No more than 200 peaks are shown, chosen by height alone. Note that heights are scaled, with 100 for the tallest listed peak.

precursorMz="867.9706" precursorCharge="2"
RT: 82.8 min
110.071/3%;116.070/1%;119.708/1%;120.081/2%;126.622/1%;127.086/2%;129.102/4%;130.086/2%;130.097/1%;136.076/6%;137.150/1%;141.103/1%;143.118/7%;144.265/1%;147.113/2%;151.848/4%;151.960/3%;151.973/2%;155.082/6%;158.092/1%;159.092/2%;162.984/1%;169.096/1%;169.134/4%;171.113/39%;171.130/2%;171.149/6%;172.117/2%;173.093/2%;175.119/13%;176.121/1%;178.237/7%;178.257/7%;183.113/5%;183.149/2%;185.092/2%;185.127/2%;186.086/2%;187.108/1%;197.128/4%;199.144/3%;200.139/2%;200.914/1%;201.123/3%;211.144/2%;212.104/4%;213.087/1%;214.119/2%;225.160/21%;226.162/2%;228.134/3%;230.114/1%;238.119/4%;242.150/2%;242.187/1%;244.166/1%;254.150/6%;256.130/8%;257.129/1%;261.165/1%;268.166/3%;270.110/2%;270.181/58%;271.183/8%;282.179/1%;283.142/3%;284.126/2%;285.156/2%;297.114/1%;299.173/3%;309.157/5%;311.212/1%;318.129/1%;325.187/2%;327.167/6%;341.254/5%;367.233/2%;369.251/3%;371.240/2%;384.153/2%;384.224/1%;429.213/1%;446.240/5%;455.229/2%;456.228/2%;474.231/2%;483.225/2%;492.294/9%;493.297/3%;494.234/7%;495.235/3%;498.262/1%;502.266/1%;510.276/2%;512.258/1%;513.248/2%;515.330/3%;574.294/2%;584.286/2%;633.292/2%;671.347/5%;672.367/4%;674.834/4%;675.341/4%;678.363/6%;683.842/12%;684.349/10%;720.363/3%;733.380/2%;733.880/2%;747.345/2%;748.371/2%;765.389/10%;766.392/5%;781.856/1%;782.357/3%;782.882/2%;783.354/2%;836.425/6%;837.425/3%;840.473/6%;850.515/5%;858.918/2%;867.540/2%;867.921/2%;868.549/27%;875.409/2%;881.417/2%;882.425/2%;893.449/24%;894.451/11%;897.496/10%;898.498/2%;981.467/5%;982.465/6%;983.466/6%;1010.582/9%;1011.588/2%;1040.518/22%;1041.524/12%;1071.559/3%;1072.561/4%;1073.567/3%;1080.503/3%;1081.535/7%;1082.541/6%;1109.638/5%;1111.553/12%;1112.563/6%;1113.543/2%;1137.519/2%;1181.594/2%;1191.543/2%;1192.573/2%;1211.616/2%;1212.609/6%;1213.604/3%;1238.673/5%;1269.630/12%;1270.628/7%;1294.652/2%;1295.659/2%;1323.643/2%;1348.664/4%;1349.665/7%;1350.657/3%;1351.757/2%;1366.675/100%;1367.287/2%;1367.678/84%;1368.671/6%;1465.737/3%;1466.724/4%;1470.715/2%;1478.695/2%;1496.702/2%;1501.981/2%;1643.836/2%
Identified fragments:
  175.119 y1
  492.294 y4
  678.363 y6
  765.389 y7
  836.425 y8
  893.449 y9
  1040.518 y10
  1111.553 y11
  1212.609 y12
  1269.630 y13
  1366.675 y14
  683.842 y14 2+
  1465.737 y15
  733.380 y15 2+
  171.113 b2
  270.181 b3
  369.251 b4
  158.092 y1-NH3
  1348.664 y14-H2O
  674.834 y14-H2O 2+
  143.118 a2
  242.187 a3
  341.254 a4
  127.086 int(PG-CO)
  155.082 int(PG)
  169.134 int(VP-CO)
  171.149 int(VV-CO)
  173.093 int(TA)
  197.128 int(VP)
  199.144 int(VV)
  212.104 int(GTA-H2O)
  230.114 int(GTA)
  238.119 int(PGT-H2O)
  254.150 int(VPG)
  256.130 int(PGT)
  327.167 int(PGTA)
  367.233 int(AVVP)
  120.081 imm. F
  172.117 b2 13C
  176.121 y1 13C
  271.183 b3 13C
  493.297 y4 13C
  675.341 y14-H2O 2+ 13C
  684.349 y14 2+ 13C
  733.880 y15 2+ 13C
  766.392 y7 13C
  837.425 y8 13C
  894.451 y9 13C
  1041.524 y10 13C
  1112.563 y11 13C
  1213.604 y12 13C
  1270.628 y13 13C
  1367.678 y14 13C
  1368.671 y14 13C2
Call: VAVVPGTAFGASGEGFIR
Reliability: 0.90
Mods: none | Molecular formula: C79H123N21O23 | Calculated mass: 1733.9101 Da | Precursor error: +9.5 ppm | Share of listed intensity explained: 61% | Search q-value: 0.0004 | Measured neutral mass: 1733.927 Da | Residues the ladder does not order: V1-A2, G13-E14, G15-I17
Further peaks fit a co-eluting peptide: LGPGDNVVTVATDGFDR (2+), giving b3 268.166, b4 325.187, y4 494.234, y9 981.467

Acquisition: organism=Moorella thermoacetica ATCC 39073. The sample: strain: ATCC 39073. Peptides were generated by digestion with trypsin. Precursors were fragmented using HCD; instrument: Orbitrap Fusion Lumos.